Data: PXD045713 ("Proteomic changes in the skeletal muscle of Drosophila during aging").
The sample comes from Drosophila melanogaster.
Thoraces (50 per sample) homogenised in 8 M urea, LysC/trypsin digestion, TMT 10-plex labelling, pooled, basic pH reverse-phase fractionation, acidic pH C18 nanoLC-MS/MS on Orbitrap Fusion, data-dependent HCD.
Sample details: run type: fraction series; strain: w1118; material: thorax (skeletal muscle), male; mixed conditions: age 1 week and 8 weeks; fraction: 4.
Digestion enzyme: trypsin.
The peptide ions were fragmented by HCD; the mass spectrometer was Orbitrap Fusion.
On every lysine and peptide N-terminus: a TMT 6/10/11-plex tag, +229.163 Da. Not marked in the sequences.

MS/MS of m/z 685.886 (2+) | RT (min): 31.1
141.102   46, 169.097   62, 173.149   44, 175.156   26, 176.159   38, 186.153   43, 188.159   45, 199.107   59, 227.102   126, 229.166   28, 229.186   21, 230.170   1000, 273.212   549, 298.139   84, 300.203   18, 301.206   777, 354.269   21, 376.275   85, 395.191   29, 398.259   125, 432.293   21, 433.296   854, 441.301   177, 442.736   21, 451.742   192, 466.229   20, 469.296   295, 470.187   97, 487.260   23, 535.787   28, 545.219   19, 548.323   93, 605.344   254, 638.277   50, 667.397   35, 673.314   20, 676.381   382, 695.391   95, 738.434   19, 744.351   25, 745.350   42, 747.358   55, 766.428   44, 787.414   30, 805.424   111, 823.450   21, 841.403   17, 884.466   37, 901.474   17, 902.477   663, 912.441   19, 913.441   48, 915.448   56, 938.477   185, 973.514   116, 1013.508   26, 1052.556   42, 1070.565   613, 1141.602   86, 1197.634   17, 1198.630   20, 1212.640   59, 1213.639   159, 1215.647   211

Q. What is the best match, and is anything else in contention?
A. APAPEAGDGK, 99%

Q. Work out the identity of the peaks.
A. 230.170 cleaved tag, 433.296 y2, 301.206 b1, 902.477 y7, 1070.565 y9, 273.212 a1, 676.381 y5, 469.296 b3, 605.344 y4, 451.742 y7^2, 938.477 b8, 441.301 a3, 227.102 int PE, 398.259 b2, 973.514 y8, 805.424 y6, 470.187 int PEAGD, 695.391 b5, 548.323 y3, 376.275 y1, 298.139 int APE, 169.097 int PA, 199.107 int PE-CO, 141.102 int PA-CO, 766.428 b6, 1052.556 y9-H2O, 884.466 y7-H2O, 667.397 a5, 787.414 y6-H2O, 395.191 int PAPE, 535.787 y9^2, 487.260 y8^2, 823.450 b7, 442.736 y7-H2O^2, 466.229 int PAPEA, 738.434 a6

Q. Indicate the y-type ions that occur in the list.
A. y1, y2, y3, y4, y5, y6, y7, y8 and y9.

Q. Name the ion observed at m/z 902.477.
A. mz=902.477; ion=y7; description=the last 7 residues (PEAGDGK), charge 1+

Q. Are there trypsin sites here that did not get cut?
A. It has none.